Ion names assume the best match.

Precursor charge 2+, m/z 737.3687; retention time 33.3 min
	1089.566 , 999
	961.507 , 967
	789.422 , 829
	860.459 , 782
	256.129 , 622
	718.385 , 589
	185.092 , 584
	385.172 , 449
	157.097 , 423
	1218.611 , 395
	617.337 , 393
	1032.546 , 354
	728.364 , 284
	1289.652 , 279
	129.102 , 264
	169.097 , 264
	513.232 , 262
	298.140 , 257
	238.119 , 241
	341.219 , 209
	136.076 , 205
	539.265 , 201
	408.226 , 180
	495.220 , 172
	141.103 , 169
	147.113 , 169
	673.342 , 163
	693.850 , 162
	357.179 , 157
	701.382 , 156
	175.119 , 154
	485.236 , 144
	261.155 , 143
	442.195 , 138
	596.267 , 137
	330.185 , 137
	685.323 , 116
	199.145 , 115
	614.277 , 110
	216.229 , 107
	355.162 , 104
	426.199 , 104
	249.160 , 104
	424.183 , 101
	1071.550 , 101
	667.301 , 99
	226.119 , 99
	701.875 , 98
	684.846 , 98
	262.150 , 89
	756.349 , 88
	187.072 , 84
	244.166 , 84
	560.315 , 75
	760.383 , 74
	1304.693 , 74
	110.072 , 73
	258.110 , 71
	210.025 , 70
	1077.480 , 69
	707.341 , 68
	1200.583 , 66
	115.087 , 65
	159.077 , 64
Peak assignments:
y1: 175.119
y2: 262.150
y6: 560.315
y7: 617.337
y8: 718.385
y9: 789.422
y10: 860.459
y11: 961.507
y12: 1032.546
y13: 1089.566
y14: 1218.611
y15: 1289.652
y16 2+: 693.850
b2: 185.092
b3: 256.129
b4: 385.172
b5: 442.195
b6: 513.232
b7: 614.277
b8: 685.323
b9: 756.349
y13-H2O: 1071.550
y16-H2O 2+: 684.846
b3-H2O: 238.119
b5-H2O: 424.183
b6-H2O: 495.220
b7-H2O: 596.267
b8-H2O: 667.301
a2: 157.097
a4: 357.179
a6: 485.236
prec-H2O 2+: 728.364
int. PA-CO: 141.103
int. TG: 159.077
int. PA: 169.097
int. EG: 187.072
int. AEG: 258.110
int. PAE: 298.140
int. PAEG: 355.162
int. PAEGA: 426.199
Proposed sequence: SPAEGATAATGGGALSR
Confidence: 99%
Modified residues: none
Calculated mass: 1472.7219 Da
Mass error: +0.6 ppm
Share of listed intensity explained: 79%
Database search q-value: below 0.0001
Protein: NADH dehydrogenase (Ubiquinone) (NDA, D8LNX6)
Neutral mass: 1472.723 Da
Residues whose order the peaks leave open: G12-L15

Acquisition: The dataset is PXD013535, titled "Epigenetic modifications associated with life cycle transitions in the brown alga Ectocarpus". The material is from Ectocarpus siliculosus. Sample details: strain: Ec32; material: histones from isolated nuclei; extract: acid-extracted histones, SDS-PAGE gel band, protease digest. The peptides come from proteins digested with trypsin. The mass spectrometer used was Q Exactive HF-X, with HCD as the fragmentation method.